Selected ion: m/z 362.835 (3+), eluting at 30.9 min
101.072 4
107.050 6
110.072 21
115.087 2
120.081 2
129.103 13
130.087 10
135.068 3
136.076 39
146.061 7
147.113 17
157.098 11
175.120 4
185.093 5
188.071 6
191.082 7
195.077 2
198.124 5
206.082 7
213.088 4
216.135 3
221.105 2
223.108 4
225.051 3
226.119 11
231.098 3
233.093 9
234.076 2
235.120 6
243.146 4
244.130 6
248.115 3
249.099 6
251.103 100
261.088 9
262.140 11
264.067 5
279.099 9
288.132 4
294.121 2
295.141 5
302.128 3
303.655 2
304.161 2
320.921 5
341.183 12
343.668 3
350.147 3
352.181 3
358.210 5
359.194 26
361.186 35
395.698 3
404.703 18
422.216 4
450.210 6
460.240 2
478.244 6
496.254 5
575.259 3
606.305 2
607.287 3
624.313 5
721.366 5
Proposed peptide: DYSPQHPN(deam)K
Assignment confidence: 99%
Could also be: none found
Chemical formula: C47H67N13O17; Explained intensity: 75%; Bond coverage: 7 of 8; Protein: Olfactomedin-4 (OLFM4, Q6UX06); Position in protein: 277-285; Measured neutral mass: 1085.483 Da; Order taken from the database: D1-Y2
Annotated peaks:
- y1, 147.113
- y2, 262.140
- y3, 359.194
- y4, 496.254
- y5, 624.313
- y6, 721.366
- y6++, 361.186
- y7++, 404.703
- b2, 279.099
- y1-H2O, 129.103
- y1-NH3, 130.087
- y2-H2O, 244.130
- y3-H2O, 341.183
- y4-H2O, 478.244
- y5-NH3, 607.287
- y7-H2O++, 395.698
- b2-H2O, 261.088
- a2, 251.103
- internal SP-CO, 157.098
- internal SP, 185.093
- internal PQ-CO, 198.124
- internal PN(deam), 213.088
- internal PQ, 226.119
- internal HP, 235.120
- internal HPN(deam), 350.147
- internal SPQH, 450.210
- internal PQHPN(deam), 575.259
- imm(Q), 101.072
- imm(H), 110.072
- imm(Y), 136.076

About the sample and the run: The material is from Homo sapiens. Sample conditions: material: colorectal tissue, microdissected cells (FFPE); clinical group: cancer. The proteins were cleaved with trypsin. Peptide fragmentation: HCD.